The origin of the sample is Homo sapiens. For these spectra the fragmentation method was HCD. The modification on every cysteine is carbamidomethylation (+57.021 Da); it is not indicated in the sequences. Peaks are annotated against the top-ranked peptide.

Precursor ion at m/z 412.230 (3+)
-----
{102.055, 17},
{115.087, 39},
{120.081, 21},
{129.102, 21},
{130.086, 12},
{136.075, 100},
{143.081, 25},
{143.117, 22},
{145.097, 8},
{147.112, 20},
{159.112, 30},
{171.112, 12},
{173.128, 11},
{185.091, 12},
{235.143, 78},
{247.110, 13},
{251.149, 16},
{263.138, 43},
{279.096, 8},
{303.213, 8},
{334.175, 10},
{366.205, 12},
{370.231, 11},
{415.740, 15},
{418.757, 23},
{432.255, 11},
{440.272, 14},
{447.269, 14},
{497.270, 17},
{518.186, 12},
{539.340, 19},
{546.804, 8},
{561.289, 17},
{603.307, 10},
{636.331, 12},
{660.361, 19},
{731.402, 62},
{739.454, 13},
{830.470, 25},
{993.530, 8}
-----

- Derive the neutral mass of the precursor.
  Multiplying (m/z − 1.00728) by 3 gives a neutral mass of 1233.668 Da.

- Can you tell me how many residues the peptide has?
  11 residues long.

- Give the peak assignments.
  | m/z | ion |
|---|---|
| 147.112 | y(1) +K |
| 303.213 | y(2) +R |
| 432.255 | y(3) +E |
| 660.361 | y(5) +VE |
| 731.402 | y(6) +A |
| 366.205 | y(6)++ |
| 830.470 | y(7) +V |
| 415.740 | y(7)++ |
| 993.530 | y(8) +Y |
| 497.270 | y(8)++ |
| 546.804 | y(9)++ +V |
| 143.081 | b(2) +AA |
| 129.102 | y(1)-H2O |
| 130.086 | y(1)-NH3 |
| 115.087 | a(2) |
| 143.117 | internal AV-CO |
| 171.112 | internal AV |
| 235.143 | internal VY-CO |
| 263.138 | internal VY |
| 334.175 | internal AVY |
| 102.055 | imm(E) |
| 136.075 | imm(Y) |

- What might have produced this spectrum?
  * AAVYVAVEERK (99%)

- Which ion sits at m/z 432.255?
  The signal at m/z 432.255 is annotated y(3): the last 3 residues (ERK), charge 1+.